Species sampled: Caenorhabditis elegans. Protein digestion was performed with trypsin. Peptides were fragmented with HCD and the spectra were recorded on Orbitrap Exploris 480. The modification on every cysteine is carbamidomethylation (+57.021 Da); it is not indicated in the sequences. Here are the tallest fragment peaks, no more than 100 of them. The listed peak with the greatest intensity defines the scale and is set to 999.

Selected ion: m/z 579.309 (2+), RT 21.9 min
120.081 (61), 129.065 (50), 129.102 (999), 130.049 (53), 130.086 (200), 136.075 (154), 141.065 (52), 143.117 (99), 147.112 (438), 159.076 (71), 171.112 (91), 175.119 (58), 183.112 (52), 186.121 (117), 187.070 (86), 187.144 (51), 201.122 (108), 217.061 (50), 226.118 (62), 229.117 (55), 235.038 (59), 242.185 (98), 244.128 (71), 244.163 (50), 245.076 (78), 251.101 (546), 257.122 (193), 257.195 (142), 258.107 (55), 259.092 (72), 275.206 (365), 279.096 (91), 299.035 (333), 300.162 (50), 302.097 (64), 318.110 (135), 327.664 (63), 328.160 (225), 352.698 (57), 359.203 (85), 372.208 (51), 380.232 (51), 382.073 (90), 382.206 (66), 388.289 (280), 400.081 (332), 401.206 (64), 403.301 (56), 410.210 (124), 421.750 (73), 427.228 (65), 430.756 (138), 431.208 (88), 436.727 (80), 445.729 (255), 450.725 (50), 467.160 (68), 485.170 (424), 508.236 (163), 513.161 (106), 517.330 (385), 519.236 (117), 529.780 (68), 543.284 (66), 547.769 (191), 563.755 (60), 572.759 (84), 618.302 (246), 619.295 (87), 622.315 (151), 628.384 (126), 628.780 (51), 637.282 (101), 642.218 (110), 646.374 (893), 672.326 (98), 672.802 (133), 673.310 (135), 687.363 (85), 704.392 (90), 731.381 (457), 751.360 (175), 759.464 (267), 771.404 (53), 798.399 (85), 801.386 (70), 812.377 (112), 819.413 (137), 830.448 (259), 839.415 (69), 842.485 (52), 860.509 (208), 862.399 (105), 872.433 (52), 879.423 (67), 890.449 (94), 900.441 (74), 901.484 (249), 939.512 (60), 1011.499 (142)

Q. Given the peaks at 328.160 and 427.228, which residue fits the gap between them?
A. Gap of 99.068 observed, consistent with residue mass 99.068 for valine (V).

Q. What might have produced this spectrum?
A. AGQAVIVCPSR
Probability correct: 0.99
Close rivals: none in contention

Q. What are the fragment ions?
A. 731.381 -> y6; 830.448 -> y7; 901.484 -> y8; 618.302 -> y5; 328.160 -> b4; 257.122 -> b3; 519.236 -> y4; 359.203 -> y3; 879.423 -> b9-17; 427.228 -> b5; 175.119 -> y1; 129.065 -> b2

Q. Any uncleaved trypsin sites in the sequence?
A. Count: 0.

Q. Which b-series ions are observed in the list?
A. b2, b3, b4 and b5.